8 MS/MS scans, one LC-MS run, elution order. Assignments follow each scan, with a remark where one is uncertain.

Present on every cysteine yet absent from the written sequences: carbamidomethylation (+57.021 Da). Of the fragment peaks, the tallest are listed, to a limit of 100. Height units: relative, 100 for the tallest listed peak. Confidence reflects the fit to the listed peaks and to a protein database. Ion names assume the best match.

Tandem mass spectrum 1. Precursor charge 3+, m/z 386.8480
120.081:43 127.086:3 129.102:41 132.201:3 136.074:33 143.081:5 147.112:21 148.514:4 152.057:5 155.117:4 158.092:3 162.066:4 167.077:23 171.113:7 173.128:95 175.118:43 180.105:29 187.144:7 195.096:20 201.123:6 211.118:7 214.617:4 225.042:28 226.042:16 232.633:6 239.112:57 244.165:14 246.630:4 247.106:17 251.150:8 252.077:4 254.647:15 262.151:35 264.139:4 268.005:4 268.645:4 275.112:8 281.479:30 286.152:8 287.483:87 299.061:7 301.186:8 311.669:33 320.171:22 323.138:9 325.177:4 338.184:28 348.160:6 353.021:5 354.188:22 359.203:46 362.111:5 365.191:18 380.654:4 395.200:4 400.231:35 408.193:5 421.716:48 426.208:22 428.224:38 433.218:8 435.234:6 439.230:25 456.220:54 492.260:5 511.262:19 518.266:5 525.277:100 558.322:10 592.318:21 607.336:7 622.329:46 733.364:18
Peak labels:
- 175.118: y1 +R
- 262.151: y2 +S
- 359.203: y3 +P
- 180.105: y3++
- 201.123: b2 +SL
- 338.184: b3 +H
- 439.230: b4 +T
- 268.645: b5++ +P
- 158.092: y1-NH3
- 428.224: y4-H3PO4
- 214.617: y4-H3PO4++
- 525.277: y5-H3PO4
- 622.329: y6-H3PO4
- 311.669: y6-H3PO4++
- 320.171: b3-H2O
- 518.266: b5-H2O
- 173.128: a2
- 354.188: precursor-H3PO4+++
- 211.118: internal HT-CO
- 239.112: internal HT
- 251.150: internal LH
- 362.111: internal PPS(ph)
- 433.218: internal HTPP
Best match: SLHTPPS(ph)PSR
Confidence in the match: secure, 99%
Matched intensity: 46%; Cleavages seen: 7 of 9; Taxon: Homo sapiens; Observed mass: 1157.522 Da; Specificity: one end was not made by the enzyme

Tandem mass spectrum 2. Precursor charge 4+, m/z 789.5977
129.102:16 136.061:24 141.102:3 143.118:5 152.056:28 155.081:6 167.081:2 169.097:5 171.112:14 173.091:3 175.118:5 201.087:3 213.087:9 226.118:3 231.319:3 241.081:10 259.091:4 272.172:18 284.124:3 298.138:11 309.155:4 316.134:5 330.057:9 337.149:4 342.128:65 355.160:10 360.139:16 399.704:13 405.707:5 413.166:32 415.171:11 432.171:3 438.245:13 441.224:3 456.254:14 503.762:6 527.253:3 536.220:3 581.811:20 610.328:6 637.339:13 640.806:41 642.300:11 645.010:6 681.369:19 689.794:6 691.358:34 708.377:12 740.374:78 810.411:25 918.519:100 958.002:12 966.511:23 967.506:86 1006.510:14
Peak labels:
- 642.300: y5
- 1006.510: y9
- 503.762: y9++
- 456.254: b4
- 610.328: b6 +PG
- 681.369: b7 +A
- 810.411: b8 +E
- 405.707: b8++
- 441.224: b9++ +A
- 129.102: y1-H2O
- 438.245: b4-H2O
Best match: RVAEPGAEATSSTGEESGS(ph)EHPPAVPM(ox)HNK
Confidence in the match: outside chance, 10%
Also possible: RVAEPGAEATSSTGEES(ph)GSEHPPAVPM(ox)HNK (outside chance, 10%); RVAEPGAEATSS(ph)TGEESGSEHPPAVPM(ox)HNK (outside chance, 10%); RVAEPGAEATS(ph)STGEESGSEHPPAVPM(ox)HNK (outside chance, 10%)
The peaks do not settle the modification site.
Observed mass: 3154.362 Da

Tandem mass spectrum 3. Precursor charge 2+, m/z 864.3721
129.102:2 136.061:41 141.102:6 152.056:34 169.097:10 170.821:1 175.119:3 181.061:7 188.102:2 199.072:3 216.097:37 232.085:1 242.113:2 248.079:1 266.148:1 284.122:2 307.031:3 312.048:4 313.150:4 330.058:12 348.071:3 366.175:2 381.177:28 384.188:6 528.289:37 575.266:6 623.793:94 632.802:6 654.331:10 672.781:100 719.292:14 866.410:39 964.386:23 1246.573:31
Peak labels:
- 175.119: y1 +R
- 528.289: y6
- 964.386: y10
- 672.781: y14++
- 216.097: b2 +SQ
- 313.150: b3 +P
- 384.188: b4 +A
- 654.331: y8-H3PO4
- 866.410: y10-H3PO4
- 575.266: y13-H3PO4++
- 1246.573: y14-H3PO4
- 623.793: y14-H3PO4++
- 199.072: b2-NH3
- 366.175: b4-H2O
- 188.102: a2
- 141.102: internal PA-CO
- 169.097: internal PA
- 266.148: internal PAP
- 284.122: internal PAD
- 381.177: internal PPAD
Best match: SQPAPPADPDGS(ph)PGGAAR
Confidence in the match: probable, 90%
Matched intensity: 77%; Cleavages seen: 6 of 17; Taxon: Homo sapiens; Observed mass: 1726.730 Da

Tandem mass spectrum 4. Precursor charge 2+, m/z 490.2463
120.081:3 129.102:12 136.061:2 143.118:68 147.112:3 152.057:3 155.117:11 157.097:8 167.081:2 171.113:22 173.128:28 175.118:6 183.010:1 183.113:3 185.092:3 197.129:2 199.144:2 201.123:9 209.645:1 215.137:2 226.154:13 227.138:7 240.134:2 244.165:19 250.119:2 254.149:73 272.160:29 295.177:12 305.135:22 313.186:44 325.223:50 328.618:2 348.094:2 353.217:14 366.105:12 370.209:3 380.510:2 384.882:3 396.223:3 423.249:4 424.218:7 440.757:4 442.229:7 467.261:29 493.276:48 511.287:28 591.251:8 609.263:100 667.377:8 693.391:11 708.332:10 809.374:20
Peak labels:
- 147.112: y1 +K
- 244.165: y2 +P
- 609.263: y5 +PTS(ph)
- 305.135: y5++
- 708.332: y6 +V
- 809.374: y7 +T
- 171.113: b2 +GL
- 272.160: b3 +T
- 129.102: y1-H2O
- 226.154: y2-H2O
- 227.138: y2-NH3
- 313.186: y3-H3PO4
- 511.287: y5-H3PO4
- 591.251: y5-H2O
- 254.149: b3-H2O
- 353.217: b4-H2O
- 143.118: a2
- 173.128: internal TV-CO
- 183.113: internal TV-H2O
- 197.129: internal VP
- 201.123: internal TV
- 215.137: internal LT
- 348.094: internal PTS(ph)-H2O
- 366.105: internal PTS(ph)
Best match: GLTVPTS(ph)PK
Confidence in the match: secure, 99%
Matched intensity: 69%; Cleavages seen: 5 of 8; Taxon: Homo sapiens; Observed mass: 978.478 Da; Specificity: one end was not made by the enzyme

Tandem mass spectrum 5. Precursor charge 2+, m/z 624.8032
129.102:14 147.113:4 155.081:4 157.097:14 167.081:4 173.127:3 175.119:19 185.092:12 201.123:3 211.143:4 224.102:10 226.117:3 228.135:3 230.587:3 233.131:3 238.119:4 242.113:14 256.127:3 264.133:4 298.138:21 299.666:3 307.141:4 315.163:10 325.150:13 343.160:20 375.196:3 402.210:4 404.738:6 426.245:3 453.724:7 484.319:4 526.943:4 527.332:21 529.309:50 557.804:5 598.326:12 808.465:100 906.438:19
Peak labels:
- 175.119: y1 +R
- 529.309: y5
- 906.438: y8 +PLS(ph)
- 453.724: y8++
- 185.092: b2 +SP
- 242.113: b3 +G
- 343.160: b4 +T
- 598.326: y6-H3PO4
- 299.666: y6-H3PO4++
- 808.465: y8-H3PO4
- 404.738: y8-H3PO4++
- 167.081: b2-H2O
- 224.102: b3-H2O
- 325.150: b4-H2O
- 157.097: a2
- 315.163: a4
- 155.081: internal PG
- 173.127: internal SL-CO
- 201.123: internal SL
- 211.143: internal PL
- 238.119: internal PGT-H2O
- 256.127: internal PGT
Best match: SPGTPLS(ph)PGSLR
Confidence in the match: secure, 99%
Matched intensity: 76%; Cleavages seen: 5 of 11; Taxon: Homo sapiens; Observed mass: 1247.592 Da; Specificity: one end was not made by the enzyme

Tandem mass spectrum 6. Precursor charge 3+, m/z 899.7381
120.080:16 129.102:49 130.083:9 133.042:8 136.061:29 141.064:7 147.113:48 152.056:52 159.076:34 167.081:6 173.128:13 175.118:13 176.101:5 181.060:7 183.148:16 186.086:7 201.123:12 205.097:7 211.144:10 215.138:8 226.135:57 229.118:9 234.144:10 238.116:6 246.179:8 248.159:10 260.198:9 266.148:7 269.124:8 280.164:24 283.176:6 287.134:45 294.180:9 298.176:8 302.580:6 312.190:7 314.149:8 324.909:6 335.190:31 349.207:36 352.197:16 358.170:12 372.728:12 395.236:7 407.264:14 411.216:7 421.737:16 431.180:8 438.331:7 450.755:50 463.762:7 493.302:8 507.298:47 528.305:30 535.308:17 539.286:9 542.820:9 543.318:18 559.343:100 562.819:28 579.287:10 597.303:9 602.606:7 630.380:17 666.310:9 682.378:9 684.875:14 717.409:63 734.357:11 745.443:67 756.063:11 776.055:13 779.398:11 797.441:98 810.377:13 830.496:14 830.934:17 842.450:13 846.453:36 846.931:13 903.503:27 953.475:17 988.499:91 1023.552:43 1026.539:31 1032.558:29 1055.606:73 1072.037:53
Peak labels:
- 147.113: y1 +K
- 248.159: y2 +T
- 349.207: y3 +T
- 559.343: y5 +PI
- 630.380: y6 +A
- 717.409: y7 +S
- 830.496: y8 +L
- 1055.606: y10 +PQ
- 528.305: y10++
- 159.076: b2 +TG
- 287.134: b3 +Q
- 358.170: b4 +A
- 129.102: y1-H2O
- 562.819: y11-H3PO4++
- 684.875: y13-H3PO4++
- 141.064: b2-H2O
- 269.124: b3-H2O
- 597.303: b7-H3PO4
- 294.180: internal PIT-H2O
- 312.190: internal PIT
- 120.080: imm. F
Best match: TGQAGS(ph)LSGS(ph)PKPFS(ph)PQLSAPITTK
Confidence in the match: outside chance, 35%
Also possible: TGQAGSLS(ph)GS(ph)PKPFS(ph)PQLSAPITTK (outside chance, 30%); TGQAGS(ph)LS(ph)GSPKPFS(ph)PQLSAPITTK (outside chance, 30%)
The peaks do not settle the modification site.
Taxon: Homo sapiens; Observed mass: 2696.192 Da

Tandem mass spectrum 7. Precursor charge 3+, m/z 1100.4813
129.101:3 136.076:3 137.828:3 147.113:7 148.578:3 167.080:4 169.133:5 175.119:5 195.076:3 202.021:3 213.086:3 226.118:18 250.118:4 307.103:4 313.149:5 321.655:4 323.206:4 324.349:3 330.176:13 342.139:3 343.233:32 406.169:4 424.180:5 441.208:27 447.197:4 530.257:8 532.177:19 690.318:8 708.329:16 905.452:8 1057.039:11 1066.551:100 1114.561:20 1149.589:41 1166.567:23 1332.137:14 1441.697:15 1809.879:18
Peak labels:
- 147.113: y1 +K
- 343.233: y3 +PV
- 1166.567: y11
- 1441.697: y13 +FQ
- 905.452: y17++
- 1066.551: y20++ +PPK
- 129.101: y1-H2O
- 1149.589: y22-H3PO4++
- 1332.137: y25-H3PO4++
- 226.118: b3-H3PO4
- 313.149: b4-H3PO4
- 441.208: b5-H3PO4
- 323.206: internal PPK
Best match: GS(ph)VSQPST(ph)PS(ph)PPKPTGIFQTSANSSFEPVK
Confidence in the match: outside chance, 35%
Also possible: GS(ph)VSQPS(ph)TPS(ph)PPKPTGIFQTSANSSFEPVK (outside chance, 20%); GSVS(ph)QPST(ph)PS(ph)PPKPTGIFQTSANSSFEPVK (outside chance, 20%); GSVS(ph)QPS(ph)TPS(ph)PPKPTGIFQTSANSSFEPVK (outside chance, 10%)
The peaks do not settle the modification site.
Taxon: Homo sapiens; Observed mass: 3298.422 Da

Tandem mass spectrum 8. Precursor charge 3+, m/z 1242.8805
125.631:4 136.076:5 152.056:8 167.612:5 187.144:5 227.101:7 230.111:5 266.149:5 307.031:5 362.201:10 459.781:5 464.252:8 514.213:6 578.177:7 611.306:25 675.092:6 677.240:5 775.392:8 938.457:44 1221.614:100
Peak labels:
- 362.201: y3 +SQK
- 775.392: y7
- 938.457: y8 +Y
- 1221.614: y11 +PSV
- 611.306: y11++
- 514.213: b5-H3PO4
- 187.144: a2
- 136.076: imm. Y
Best match: TLDS(ph)DISCPLLESDLAYSDDDVPSVYENGLSQK selected as M+1
Confidence in the match: outside chance, 10%
Also possible: TLDSDISCPLLESDLAYS(ph)DDDVPSVYENGLSQK selected as M+1 (outside chance, 10%); TLDSDIS(ph)CPLLESDLAYSDDDVPSVYENGLSQK selected as M+1 (outside chance, 10%); TLDSDISCPLLES(ph)DLAYSDDDVPSVYENGLSQK selected as M+1 (outside chance, 10%)
The peaks do not settle the modification site.
Observed mass: 3725.620 Da (M+1 peak)

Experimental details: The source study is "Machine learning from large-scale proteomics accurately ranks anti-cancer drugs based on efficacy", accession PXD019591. Organism of origin: Homo sapiens. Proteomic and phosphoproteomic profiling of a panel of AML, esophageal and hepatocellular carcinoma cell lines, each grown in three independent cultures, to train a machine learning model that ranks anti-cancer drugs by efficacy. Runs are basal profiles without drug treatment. Protein cleavage by trypsin. These spectra were measured on Q Exactive Plus.